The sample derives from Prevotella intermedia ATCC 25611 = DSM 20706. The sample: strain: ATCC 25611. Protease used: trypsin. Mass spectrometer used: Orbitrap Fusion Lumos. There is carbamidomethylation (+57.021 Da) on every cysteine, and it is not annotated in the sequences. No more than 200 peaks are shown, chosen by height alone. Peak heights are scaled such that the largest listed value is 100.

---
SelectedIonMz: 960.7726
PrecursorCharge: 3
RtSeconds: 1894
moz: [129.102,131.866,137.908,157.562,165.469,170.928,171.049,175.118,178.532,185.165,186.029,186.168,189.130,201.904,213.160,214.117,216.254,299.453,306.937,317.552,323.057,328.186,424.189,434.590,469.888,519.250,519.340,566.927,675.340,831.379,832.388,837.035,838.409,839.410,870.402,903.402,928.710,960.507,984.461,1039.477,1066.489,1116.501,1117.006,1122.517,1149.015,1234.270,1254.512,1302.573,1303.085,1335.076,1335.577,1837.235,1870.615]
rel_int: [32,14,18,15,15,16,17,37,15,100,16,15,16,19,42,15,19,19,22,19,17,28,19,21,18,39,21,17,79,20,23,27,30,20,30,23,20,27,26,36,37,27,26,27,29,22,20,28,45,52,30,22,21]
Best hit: VIDEQTYIDKKDDMM(+15.99)SNYGVQSER (about even); VIDEQTYIDKKDDM(+15.99)MSNYGVQSER (about even)
Source protein: Protein translocase subunit SecA (secA, A0A0T7APW0)
Location: 479-502
Observed mass: 2879.296 Da
Matched peaks, assuming the first:
175.118: y1
185.165: a2
186.168: a2 M+1
213.160: b2
328.186: b3
519.250: y4
675.340: y6
831.379: b7-H2O
838.409: y7
839.410: y7 M+1
1039.477: y9
1122.517: y10-CH4SO